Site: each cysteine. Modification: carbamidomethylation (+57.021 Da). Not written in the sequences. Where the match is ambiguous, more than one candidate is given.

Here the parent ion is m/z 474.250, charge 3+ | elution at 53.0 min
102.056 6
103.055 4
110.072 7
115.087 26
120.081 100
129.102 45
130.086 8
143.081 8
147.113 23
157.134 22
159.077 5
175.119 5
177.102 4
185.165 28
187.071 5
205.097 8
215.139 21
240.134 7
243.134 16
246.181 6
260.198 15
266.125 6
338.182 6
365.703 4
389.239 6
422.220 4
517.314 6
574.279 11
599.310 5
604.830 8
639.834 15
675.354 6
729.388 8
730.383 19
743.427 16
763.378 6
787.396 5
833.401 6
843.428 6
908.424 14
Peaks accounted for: y1 +K at 147.113 | y2 +I at 260.198 | y3 +E at 389.239 | y7 at 908.424 | y10 2+ +IEK at 639.834 | y11 2+ +A at 675.354 | b2 +AA at 143.081 | y1-H2O at 129.102 | y1-NH3 at 130.086 | y9-H2O 2+ at 574.279 | a2 at 115.087 | int(IE-CO) at 215.139 | int(IE) at 243.134 | imm. E at 102.056 | imm. F at 120.081
Potential peptides:
1) AAIEKNEFEEIK: 99%
Modified residues: none; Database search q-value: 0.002; Order not shown by the fragments: I3-K5, N6-E9

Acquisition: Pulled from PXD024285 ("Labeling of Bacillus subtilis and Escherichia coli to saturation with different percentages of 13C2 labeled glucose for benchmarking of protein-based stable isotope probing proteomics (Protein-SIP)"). The study's record names Escherichia coli and Bacillus subtilis subsp. subtilis 6051-HGW. Recorded for this sample: strain: ATCC 6051; material: cells; medium: Bacillus minimal medium with glucose; treatment: glucose-2-13C labeling; dose: 0% 13C2 glucose (natural abundance). Proteins were proteolysed with trypsin. Measured on Q Exactive Plus (HCD).